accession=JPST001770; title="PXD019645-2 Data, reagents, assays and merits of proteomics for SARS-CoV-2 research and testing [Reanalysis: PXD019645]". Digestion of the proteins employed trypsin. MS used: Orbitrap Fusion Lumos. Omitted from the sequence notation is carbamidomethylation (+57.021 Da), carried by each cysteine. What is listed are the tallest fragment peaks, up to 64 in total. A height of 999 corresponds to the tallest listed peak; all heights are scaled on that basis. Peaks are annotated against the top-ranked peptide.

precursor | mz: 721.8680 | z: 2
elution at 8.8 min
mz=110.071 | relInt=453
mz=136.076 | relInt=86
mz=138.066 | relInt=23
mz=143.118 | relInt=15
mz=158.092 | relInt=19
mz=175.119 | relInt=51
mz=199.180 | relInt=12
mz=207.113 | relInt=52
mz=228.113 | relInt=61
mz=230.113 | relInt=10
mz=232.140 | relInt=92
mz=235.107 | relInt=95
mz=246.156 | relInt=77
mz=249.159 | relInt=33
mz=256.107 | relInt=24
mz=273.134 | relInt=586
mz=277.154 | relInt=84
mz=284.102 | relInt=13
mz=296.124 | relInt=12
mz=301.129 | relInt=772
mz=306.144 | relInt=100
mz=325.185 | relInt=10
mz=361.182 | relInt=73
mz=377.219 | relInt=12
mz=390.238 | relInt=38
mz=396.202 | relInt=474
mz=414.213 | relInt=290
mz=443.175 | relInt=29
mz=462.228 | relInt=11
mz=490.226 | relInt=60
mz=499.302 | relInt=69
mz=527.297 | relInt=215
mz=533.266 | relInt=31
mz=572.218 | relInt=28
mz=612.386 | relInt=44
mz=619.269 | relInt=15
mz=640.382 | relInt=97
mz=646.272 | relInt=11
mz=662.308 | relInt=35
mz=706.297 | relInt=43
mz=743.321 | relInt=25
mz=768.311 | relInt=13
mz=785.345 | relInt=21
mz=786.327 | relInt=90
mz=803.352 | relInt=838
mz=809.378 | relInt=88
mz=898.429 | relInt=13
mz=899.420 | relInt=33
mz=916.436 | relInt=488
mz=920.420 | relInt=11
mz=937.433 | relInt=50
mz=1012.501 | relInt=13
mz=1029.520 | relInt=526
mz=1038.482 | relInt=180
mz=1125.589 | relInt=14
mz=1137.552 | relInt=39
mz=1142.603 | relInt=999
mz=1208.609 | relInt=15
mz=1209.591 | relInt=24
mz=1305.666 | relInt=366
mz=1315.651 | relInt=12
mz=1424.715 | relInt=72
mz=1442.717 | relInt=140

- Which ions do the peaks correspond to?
  imm. H: 110.071
imm. Y: 136.076
y_1-NH3: 158.092
y_1: 175.119
y_2: 232.140
internal-YL-CO: 249.159
a_2: 273.134
internal-YL: 277.154
b_2: 301.129
y_3: 361.182
internal-YLI: 390.238
b_3-H2O: 396.202
b_3: 414.213
internal-PSEE: 443.175
y_4: 490.226
a_4: 499.302
b_4: 527.297
internal-PSEEE: 572.218
a_5: 612.386
y_5: 619.269
b_5: 640.382
y_6: 706.297
y_7-H2O: 785.345
y_7-NH3: 786.327
y_7: 803.352
y_8-H2O: 898.429
y_8: 916.436
y_9-NH3: 1012.501
y_9: 1029.520
y_10: 1142.603
y_11: 1305.666
p: 1442.717

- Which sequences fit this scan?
  1) HYLILPSEEEGR (confidence 99%)

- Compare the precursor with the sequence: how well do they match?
  m/z (calc) = 721.8673; error = +0.9 ppm.

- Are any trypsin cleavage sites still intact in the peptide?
  None were missed.

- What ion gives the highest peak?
  m/z 1142.603: y_10, the last 10 residues (LILPSEEEGR), charge 1+.

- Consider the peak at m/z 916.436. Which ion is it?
  The annotation at m/z 916.436 is y_8, which stands for the last 8 residues (LPSEEEGR), charge 1+.